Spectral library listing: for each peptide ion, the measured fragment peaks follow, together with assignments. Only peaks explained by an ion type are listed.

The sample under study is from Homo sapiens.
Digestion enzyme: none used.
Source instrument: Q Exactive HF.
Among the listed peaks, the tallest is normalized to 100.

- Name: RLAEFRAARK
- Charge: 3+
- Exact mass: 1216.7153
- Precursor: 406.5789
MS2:
120.081 = 2 = Imm-F / 129.102 = 2 = y1-H2O / 341.230 = 2 = b3 / 442.278 = 3 = a4 / 445.289 = 3 = y4 / 453.247 = 1 = b4-NH3 /
470.273 = 12 = b4 / 731.433 = 4 = y6-NH3 / 748.459 = 19 = y6 / 948.539 = 2 = y8 / 1044.599 = 1 = y9-NH3 / 1061.624 = 4 = y9 /
1217.725 = 100 = prec
Certainty: 0.99

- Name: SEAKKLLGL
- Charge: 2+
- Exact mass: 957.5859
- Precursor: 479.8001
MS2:
132.102 = 1 = y1 / 189.087 = 10 = a2 / 189.124 = 6 = y2 / 217.082 = 9 = b2 / 288.120 = 1 = b3 / 441.319 = 2 = int. AKKL /
543.388 = 5 = y5 / 639.384 = 2 = b6-H2O / 657.395 = 4 = b6 / 671.484 = 5 = y6 / 742.486 = 5 = a7 / 742.521 = 31 = y7 /
770.479 = 10 = b7 / 799.505 = 2 = a8 / 827.502 = 2 = b8 / 853.552 = 5 = y8-H2O / 871.563 = 3 = y8 / 958.595 = 100 = prec
Certainty: 0.99

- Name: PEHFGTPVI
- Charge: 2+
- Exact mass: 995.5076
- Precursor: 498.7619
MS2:
102.055 = 5 = Imm-E / 110.072 = 14 = Imm-H / 120.081 = 21 = Imm-F / 132.103 = 35 = y1 / 159.077 = 3 = int. GT / 169.134 = 20 = int. PV-CO /
197.129 = 15 = int. PV / 231.171 = 5 = y2 / 328.225 = 16 = y3 / 364.163 = 9 = b3 / 443.206 = 3 = int. HFGT / 511.232 = 8 = b4 /
568.254 = 8 = b5 / 641.307 = 8 = a6 / 651.292 = 73 = b6-H2O / 669.302 = 97 = b6 / 738.360 = 23 = a7 / 748.344 = 100 = b7-H2O /
766.356 = 94 = b7 / 837.429 = 37 = a8 / 847.414 = 16 = b8-H2O / 865.424 = 64 = b8 / 996.519 = 5 = prec
Certainty: 0.99